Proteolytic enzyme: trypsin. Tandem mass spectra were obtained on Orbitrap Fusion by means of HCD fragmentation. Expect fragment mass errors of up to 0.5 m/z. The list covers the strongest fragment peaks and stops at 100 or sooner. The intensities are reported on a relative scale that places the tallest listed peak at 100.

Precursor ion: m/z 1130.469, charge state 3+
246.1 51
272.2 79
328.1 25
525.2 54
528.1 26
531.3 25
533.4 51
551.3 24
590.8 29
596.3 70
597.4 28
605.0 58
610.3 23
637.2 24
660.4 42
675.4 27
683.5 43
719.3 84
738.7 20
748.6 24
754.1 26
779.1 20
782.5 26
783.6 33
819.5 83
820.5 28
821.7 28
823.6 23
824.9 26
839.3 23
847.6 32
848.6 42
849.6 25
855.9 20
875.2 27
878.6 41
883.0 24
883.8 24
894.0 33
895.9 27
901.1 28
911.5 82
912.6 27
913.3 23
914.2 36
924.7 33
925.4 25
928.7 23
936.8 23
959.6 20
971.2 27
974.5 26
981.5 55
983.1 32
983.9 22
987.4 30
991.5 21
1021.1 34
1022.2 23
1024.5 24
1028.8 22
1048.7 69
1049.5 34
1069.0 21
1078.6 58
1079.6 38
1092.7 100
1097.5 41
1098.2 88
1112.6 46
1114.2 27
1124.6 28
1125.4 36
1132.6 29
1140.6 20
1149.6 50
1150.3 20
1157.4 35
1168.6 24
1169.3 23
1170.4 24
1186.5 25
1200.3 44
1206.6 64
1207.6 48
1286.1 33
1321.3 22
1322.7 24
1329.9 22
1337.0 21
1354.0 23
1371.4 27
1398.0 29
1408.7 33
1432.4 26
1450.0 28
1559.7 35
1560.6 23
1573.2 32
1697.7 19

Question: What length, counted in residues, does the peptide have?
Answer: A total of 33 residues.

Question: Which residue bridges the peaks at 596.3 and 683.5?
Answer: For a gap of 87.2, the match is serine (S), with residue mass 87.0.

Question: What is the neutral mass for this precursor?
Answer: Evaluating 3 × (m/z − 1.00728) gives 3388.385 Da.

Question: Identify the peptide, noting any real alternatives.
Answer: RDPQVSPMHC[Carbamidomethyl]LDEEGDDSDGASGDSGSGLGDAR (confidence 99%)

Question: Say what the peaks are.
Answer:
246.1 → y2
272.2 → b2
525.2 → b9^2
531.3 → y5
596.3 → b5
597.4 → b5 M+1
605.0 → b10^2
675.4 → y7
683.5 → b6
783.6 → b13^2
819.5 → y9
820.5 → y9 M+1
848.6 → y19^2
911.5 → b8
912.6 → b8 M+1
913.3 → y20^2
974.5 → y11-NH3
991.5 → y11 or b17^2
1048.7 → b9
1049.5 → b9 M+1
1078.6 → y12
1079.6 → y12 M+1
1092.7 → b19^2
1124.6 → p-H2O^3
1132.6 → y13-NH3
1149.6 → y13
1200.3 → b22^2
1206.6 → y14
1207.6 → y14 M+1
1286.1 → b24^2
1329.9 → b25^2
1408.7 → y16
1559.7 → y31^2

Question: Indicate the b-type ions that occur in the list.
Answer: b2, b5, b6, b8, b9, b10, b13, b19, b22, b24 and b25.

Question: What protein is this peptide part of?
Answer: Collagen alpha-1(XVIII) chain (COL18A1, P39060), residues 642 to 674.